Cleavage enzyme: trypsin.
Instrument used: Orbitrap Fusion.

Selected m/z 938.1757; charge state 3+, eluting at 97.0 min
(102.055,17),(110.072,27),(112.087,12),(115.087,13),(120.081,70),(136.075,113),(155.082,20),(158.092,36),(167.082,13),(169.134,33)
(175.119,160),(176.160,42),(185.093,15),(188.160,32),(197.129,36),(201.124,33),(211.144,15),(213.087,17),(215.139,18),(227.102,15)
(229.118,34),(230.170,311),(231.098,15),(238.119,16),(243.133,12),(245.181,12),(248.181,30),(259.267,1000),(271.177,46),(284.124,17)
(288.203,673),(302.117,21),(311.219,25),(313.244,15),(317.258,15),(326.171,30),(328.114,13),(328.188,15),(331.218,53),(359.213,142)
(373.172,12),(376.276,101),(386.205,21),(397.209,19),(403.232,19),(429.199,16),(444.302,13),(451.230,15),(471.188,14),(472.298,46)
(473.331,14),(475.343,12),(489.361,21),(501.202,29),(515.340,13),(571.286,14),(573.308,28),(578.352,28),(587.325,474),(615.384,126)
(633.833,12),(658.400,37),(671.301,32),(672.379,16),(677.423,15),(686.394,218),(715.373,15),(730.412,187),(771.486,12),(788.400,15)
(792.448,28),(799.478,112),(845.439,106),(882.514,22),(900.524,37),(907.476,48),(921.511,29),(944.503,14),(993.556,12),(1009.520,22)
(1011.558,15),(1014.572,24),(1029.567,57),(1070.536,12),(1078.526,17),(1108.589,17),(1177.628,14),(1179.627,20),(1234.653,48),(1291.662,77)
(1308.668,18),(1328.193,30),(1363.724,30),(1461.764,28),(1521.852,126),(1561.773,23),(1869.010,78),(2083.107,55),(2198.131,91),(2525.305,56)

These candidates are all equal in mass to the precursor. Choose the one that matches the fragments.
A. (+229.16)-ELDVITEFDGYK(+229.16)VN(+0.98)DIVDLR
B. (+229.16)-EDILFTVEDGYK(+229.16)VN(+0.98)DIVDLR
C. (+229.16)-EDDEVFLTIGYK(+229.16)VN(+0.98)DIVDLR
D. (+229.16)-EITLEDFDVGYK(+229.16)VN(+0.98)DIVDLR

A, namely (+229.16)-ELDVITEFDGYK(+229.16)VN(+0.98)DIVDLR.

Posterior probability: 0.99
Assignments: 175.119 y1 +R, 288.203 y2 +L, 403.232 y3 +D, 615.384 y5 +IV, 730.412 y6 +D, 845.439 y7 +N(+0.98), 944.503 y8 +V, 1521.852 y11 +GYK(+229.16), 359.213 b1 +(+229.16)-E, 472.298 b2 +L, 587.325 b3 +D, 686.394 b4 +V, 799.478 b5 +I, 900.524 b6 +T, 1029.567 b7 +E, 1291.662 b9 +FD, 1869.010 b12 +GYK(+229.16), 2083.107 b14 +VN(+0.98), 2198.131 b15 +D, 2525.305 b18 +IVD, 158.092 y1-NH3, 271.177 y2-NH3, 386.205 y3-NH3, 882.514 b6-H2O, 1011.558 b7-H2O, 331.218 a1, 444.302 a2, 658.400 a4, 771.486 a5, 197.129 internal IT-H2O, 201.124 internal LD-CO, 213.087 internal TE-H2O, 215.139 internal IT, 229.118 internal LD, 231.098 internal TE, 328.188 internal LDV, 578.352 internal GYK(+229.16), 677.423 internal GYK(+229.16)V, 102.055 imm E, 112.087 imm R-NH3, 120.081 imm F, 136.075 imm Y, 230.170 cleaved tag